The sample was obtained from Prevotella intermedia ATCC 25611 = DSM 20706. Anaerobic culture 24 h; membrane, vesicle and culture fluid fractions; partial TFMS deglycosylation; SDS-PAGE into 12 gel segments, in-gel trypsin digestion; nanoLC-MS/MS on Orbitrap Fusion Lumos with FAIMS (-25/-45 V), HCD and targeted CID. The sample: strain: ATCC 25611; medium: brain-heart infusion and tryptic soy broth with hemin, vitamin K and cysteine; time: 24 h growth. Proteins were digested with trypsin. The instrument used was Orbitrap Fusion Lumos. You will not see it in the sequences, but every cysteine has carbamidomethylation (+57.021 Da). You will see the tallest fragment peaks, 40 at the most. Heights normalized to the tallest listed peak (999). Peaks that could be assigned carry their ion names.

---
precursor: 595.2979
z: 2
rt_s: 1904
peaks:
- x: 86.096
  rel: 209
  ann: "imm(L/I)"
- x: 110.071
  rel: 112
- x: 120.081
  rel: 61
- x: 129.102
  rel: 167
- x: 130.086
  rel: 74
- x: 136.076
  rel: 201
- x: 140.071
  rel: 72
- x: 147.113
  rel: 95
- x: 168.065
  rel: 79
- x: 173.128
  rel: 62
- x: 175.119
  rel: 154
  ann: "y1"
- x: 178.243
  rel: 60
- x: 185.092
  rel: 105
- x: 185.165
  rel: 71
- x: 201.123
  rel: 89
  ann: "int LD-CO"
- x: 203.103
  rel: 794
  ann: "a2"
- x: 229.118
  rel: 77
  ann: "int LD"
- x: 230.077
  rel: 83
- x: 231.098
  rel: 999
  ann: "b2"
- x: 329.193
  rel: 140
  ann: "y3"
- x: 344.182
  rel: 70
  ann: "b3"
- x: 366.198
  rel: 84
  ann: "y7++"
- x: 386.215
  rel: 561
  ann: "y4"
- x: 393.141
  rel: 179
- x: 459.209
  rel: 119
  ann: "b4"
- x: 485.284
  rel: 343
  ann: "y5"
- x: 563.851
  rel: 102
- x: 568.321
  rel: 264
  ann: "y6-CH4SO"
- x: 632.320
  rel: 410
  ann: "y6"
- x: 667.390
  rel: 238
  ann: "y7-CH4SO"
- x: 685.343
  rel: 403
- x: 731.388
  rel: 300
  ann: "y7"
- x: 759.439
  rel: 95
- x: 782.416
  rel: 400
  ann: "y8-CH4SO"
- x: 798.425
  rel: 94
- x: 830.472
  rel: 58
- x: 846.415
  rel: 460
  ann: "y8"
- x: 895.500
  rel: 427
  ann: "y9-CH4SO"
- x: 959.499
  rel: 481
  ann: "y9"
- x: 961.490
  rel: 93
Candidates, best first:
1) TELDVM[Oxidation]VGPGR (confidence 99%)
Modifications: oxidation on M6
Formula: C49H84N14O18S
Error: +0.3 ppm
Backbone bonds with an ion: 8 of 10
Residues whose order the peaks leave open: T1-E2, P9-G10
Likely also present: NDYLPEFHR [z=2] - b2 230.077, b3 393.141, y5 685.343, y6 798.425, y7 961.490